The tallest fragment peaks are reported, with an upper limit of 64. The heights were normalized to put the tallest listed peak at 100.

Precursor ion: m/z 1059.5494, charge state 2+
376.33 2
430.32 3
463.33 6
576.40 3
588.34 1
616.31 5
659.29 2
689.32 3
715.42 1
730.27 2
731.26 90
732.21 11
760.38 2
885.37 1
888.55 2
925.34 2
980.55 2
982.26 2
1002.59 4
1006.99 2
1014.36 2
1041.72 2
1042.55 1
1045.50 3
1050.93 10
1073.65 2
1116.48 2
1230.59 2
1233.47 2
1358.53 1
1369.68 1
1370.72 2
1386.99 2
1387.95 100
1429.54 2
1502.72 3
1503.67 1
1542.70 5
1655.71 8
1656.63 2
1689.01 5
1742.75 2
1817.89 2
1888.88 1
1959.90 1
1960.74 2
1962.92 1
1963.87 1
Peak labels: 376.33 [y1+], 430.32 [b2+], 463.33 [y2+], 576.40 [y3+], 616.31 [b4+], 689.32 [y4+], 731.26 [b5+], 732.21 [b5+ M+1], 760.38 [y5+], 888.55 [y6+], 1002.59 [y7+], 1045.50 [b8+], 1073.65 [y8+], 1116.48 [b9+], 1230.59 [b10+], 1370.72 [y11-NH3+], 1387.95 [y11+], 1429.54 [b12+], 1502.72 [y12+], 1503.67 [y12+ M+1], 1542.70 [b13+], 1655.71 [b14+], 1656.63 [b14+ M+1], 1689.01 [y14+]
Candidate sequences: {"(tmt)-AEGEDPGC(cam)ANQALISK(tmt)": "99%"}
Mods: a TMT 6/10/11-plex tag on the N-terminus, carbamidomethylation on C8 and a TMT 6/10/11-plex tag on K16 | Chemical formula: C83[13C]8H150N22[15N]2O31S | Calculated mass: 2117.0829 Da | Intensity explained: 85% | Bonds covered: 11 of 15 | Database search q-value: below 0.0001 | From protein: Rho GTPase-activating protein 23 (Arhgap23, Q69ZH9) | Taxon: Mus musculus | Neutral mass: 2117.084 Da

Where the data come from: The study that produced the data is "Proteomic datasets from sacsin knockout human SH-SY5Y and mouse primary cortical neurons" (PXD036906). The sample originates from Mus musculus. The protease here was trypsin. Fragmentation = CID. Fragment tolerance: 0.5 m/z.